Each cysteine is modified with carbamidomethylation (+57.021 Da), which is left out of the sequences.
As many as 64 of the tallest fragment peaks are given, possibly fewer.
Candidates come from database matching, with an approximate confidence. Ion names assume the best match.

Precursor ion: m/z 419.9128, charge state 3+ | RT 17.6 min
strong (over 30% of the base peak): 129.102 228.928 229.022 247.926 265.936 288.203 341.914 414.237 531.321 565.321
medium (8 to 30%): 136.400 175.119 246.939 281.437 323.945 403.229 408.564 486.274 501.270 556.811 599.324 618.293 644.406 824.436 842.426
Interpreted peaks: 175.119 (y1 +R); 288.203 (y2 +L); 403.229 (y3 +D); 531.321 (y4 +K); 644.406 (y5 +I); 501.270 (y8(2+) +NDQ); 565.321 (y9(2+) +K); 129.102 (b2(2+) +KK); 556.811 (y9-17(2+)); 414.237 (precursor-17(3+))
Proposed sequence: KKNDQIKDLR (almost certain, 99%)
Theoretical neutral mass: 1256.7201 Da
Neutral mass: 1256.717 Da
Order not shown by the fragments: N3-Q5

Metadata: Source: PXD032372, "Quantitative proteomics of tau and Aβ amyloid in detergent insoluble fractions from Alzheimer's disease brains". Organism: Homo sapiens. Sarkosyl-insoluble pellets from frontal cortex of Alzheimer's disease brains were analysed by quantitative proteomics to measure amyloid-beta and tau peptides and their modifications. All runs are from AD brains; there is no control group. Enzyme: Lys-N. The peptide ions were fragmented by HCD; the mass spectrometer was Orbitrap Eclipse.